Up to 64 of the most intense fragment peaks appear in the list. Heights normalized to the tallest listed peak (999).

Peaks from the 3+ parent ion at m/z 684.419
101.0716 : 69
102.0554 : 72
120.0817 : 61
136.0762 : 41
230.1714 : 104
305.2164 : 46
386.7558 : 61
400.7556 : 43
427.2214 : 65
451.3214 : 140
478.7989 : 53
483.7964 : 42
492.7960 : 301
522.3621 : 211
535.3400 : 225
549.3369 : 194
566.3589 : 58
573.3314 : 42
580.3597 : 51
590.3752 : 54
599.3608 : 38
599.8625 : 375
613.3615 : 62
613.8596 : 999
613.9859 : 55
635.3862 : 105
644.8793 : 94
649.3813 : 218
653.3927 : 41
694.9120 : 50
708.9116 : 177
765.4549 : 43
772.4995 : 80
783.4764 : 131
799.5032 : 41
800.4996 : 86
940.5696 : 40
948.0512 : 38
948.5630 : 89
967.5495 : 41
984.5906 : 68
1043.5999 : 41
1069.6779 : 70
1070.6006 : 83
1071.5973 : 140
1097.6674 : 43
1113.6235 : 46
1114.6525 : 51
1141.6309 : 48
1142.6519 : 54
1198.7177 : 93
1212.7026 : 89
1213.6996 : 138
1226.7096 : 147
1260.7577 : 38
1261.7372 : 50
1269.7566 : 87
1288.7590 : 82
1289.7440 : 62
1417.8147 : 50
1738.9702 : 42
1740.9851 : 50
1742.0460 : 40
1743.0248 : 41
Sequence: [TMTpro]-IRLEETLEQLAK[TMTpro]
How sure: high, 90%
Next best: none in contention
Chemical formula: C79[13C]14H161N19[15N]4O27 | Cleavages seen: 5 of 11 | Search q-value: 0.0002 | Protein: Oxysterol-binding protein 1 (Osbp, Q3B7Z2) | Protein's organism: Mus musculus | Measured neutral mass: 2050.235 Da | Stretches of unproven order: I1-L7
Annotated peaks: 522.3621 [y2], 708.9116 [b9 2+], 451.3214 [y1], 644.8793 [b8 2+], 1288.7590 [b8], 102.0554 [immonium E], 101.0716 [immonium Q], 580.3597 [b7 2+], 305.2164 [intact tag], 765.4549 [b10 2+], 799.5032 [b4-NH3], 1260.7577 [a8]

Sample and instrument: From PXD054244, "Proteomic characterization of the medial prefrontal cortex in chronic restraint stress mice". The sample under study is from Mus musculus. Sample conditions: material: medial prefrontal cortex. The digesting enzyme was trypsin. Which instrument? Orbitrap Fusion Lumos.